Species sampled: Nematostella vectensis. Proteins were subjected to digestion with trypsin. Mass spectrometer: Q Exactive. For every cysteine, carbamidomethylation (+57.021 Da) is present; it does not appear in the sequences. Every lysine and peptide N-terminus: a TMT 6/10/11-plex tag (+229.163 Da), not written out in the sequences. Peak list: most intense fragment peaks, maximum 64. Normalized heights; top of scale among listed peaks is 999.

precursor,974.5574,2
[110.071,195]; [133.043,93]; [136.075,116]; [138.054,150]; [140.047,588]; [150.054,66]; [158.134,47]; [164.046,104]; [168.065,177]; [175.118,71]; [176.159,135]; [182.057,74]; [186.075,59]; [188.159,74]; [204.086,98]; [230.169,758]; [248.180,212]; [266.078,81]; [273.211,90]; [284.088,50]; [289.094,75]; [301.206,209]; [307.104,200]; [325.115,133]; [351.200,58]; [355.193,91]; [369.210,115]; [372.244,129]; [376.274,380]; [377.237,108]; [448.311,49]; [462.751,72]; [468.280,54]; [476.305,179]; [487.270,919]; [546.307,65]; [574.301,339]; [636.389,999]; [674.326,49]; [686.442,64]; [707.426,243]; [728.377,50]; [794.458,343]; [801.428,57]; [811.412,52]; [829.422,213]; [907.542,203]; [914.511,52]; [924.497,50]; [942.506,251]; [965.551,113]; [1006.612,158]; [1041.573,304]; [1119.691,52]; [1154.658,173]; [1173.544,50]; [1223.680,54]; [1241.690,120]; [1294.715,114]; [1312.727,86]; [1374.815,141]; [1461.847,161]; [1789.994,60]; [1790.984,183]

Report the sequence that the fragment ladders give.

Precursor at m/z 974.5574 and 2+, hence neutral mass 1947.100 Da.

In the y series, reading runs from the C-terminus and begins at water plus a proton (19.018):
y1 376.274: +357.256 = K(+229.16)
y3 636.389: +260.115 = a gap that could be L/I + M(+15.99), or P + Y
y4 707.426: +71.037 = A
y5 794.458: +87.032 = S
y6 907.542: +113.084 = L/I
y7 1006.612: +99.070 = V
y8 1119.691: +113.079 = L/I
y 1374.815: +255.124 = unidentified residues
y 1461.847: +87.032 = S
Going from the last y ion to the whole peptide (MH+): 486.26 = a gap that could be A + W, or C(+57.02) + P, or E + Q, after taking off the terminal +229.16

The b ladder begins at 1.007 (a proton) and is read from the N-terminus:
b1 301.206: +300.199 = A with the terminal +229.16
b2 372.244: +71.038 = A
b3 487.270: +115.026 = D
b4 574.301: +87.031 = S
b6 728.377: +154.076 = a gap that could be G + P
b7 829.422: +101.045 = T
b8 942.506: +113.084 = L/I
b9 1041.573: +99.067 = V
b10 1154.658: +113.085 = L/I
b11 1241.690: +87.032 = S
b12 1312.727: +71.037 = A
Delta mass, final b ion to full peptide (MH+ minus water): 617.37 = unidentified residues

What the steps support is AADS<gap 154.076>TLVLSA<gap 260.115>K; they leave the rest open. Each L may be isoleucine.

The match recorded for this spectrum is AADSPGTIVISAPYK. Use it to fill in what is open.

154.076 Da is PG, whose residues add up to 154.074.
260.115 Da is PY, whose residues add up to 260.116.
The peptide's calculated mass is 1947.108 Da.

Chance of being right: 99%
Identified fragments: y1 (376.27), y3 (636.39), y4 (707.43), y5 (794.46), y6 (907.54), y7 (1006.61), y8 (1119.69), y11 (1374.82), y12 (1461.85), b1 (301.21), b2 (372.24), b3 (487.27), b4 (574.30), b6 (728.38), b7 (829.42), b8 (942.51), b9 (1041.57), b10 (1154.66), b11 (1241.69), b12 (1312.73), b7-H2O (811.41), b8-H2O (924.50), b11-H2O (1223.68), b12-H2O (1294.72), a1 (273.21), a4 (546.31), a7 (801.43), a8 (914.51), prec-H2O²⁺ (965.55), PGTI internal (369.21), PGTIV internal (468.28), imm. Y (136.08), cleaved tag (230.17)